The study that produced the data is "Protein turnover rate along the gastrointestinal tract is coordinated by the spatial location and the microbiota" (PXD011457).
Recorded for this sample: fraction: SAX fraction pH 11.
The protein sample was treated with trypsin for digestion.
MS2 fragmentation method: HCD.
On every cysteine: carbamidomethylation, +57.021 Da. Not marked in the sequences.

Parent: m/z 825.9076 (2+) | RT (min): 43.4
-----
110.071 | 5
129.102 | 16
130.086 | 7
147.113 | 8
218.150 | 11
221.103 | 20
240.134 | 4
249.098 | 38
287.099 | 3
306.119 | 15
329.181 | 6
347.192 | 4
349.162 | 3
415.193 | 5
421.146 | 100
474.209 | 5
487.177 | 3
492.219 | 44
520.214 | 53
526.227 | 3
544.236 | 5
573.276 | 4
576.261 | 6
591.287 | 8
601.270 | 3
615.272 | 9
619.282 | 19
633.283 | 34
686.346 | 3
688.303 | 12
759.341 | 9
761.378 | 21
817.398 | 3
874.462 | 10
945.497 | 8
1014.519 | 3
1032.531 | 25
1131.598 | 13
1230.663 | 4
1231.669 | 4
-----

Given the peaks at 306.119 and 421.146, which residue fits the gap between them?
The gap equals 115.027 and corresponds to aspartate (D), which has a residue mass of 115.027.

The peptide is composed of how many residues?
Peptide length = 17 residues.

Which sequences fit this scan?
[-17.0265]-QHGDVVSAIKGGGDEAK
Confidence in the match: almost certain

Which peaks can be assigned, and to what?
- 421.146: b4
- 520.214: b5
- 492.219: a5
- 249.098: b2
- 633.283: y7
- 1032.531: y11
- 761.378: y8
- 221.103: a2
- 619.282: b6
- 129.102: y1-H2O
- 306.119: b3
- 1131.598: y12
- 688.303: b7-H2O
- 218.150: y2
- 874.462: y9
- 615.272: y7-H2O
- 759.341: b8-H2O
- 945.497: y10
- 147.113: y1
- 591.287: a6
- 130.086: y1-NH3
- 329.181: y3-H2O
- 576.261: y6
- 110.071: immonium H
- 347.192: y3
- 1231.669: y13 isotope
- 1230.663: y13
- 1014.519: y11-H2O
- 601.270: b6-H2O
- 287.099: GGGD internal
- 817.398: parent-NH3 2+